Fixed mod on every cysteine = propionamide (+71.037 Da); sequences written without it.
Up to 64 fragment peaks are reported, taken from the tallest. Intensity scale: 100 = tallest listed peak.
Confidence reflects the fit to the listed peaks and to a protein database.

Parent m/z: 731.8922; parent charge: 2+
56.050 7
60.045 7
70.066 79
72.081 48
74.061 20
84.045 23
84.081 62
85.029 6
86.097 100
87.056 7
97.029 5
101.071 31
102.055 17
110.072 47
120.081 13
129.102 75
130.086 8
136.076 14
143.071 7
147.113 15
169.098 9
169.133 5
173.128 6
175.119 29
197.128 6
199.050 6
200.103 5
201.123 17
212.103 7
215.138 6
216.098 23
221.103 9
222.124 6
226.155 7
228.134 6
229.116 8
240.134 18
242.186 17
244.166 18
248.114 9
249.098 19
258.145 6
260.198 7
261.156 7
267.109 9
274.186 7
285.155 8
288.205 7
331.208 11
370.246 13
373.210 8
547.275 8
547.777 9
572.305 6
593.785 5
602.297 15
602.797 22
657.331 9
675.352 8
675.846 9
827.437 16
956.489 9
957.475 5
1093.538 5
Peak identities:
* 175.119 = y_1 +R
* 657.331 = y_5
* 827.437 = y_7 +GL
* 956.489 = y_8 +E
* 1093.538 = y_9 +H
* 547.275 = y_9++
* 675.352 = y_11++ +KQ
* 242.186 = b_2 +IK
* 370.246 = b_3 +Q
* 602.297 = y_10-H2O++
* 602.797 = y_10-NH3++
* 74.061 = immonium T
* 84.045 = immonium E-H2O
* 84.081 = immonium K-NH3
* 86.097 = immonium L/I
* 101.071 = immonium Q
* 102.055 = immonium E
* 110.072 = immonium H
* 120.081 = immonium F
* 136.076 = immonium Y
* 547.777 = y_9++ M+1
Sequence: IKQHEGLATFYR
Confidence in the match: 99%
Modified residues: none | Chemical formula: C67H103N19O18 | Share of listed intensity explained: 47% | Bonds covered: 7 of 11 | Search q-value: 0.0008 | Neutral mass: 1461.770 Da

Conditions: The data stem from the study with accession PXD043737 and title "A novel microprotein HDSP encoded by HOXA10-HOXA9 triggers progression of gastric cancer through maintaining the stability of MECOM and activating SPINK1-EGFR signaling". Organism(s): Homo sapiens. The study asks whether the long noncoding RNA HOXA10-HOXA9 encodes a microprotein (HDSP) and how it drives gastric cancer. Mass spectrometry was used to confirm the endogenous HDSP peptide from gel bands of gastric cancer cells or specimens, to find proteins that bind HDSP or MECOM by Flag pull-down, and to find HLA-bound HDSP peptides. Enzyme used for proteolysis: trypsin. Instrument: Q Exactive HF; fragmentation: HCD.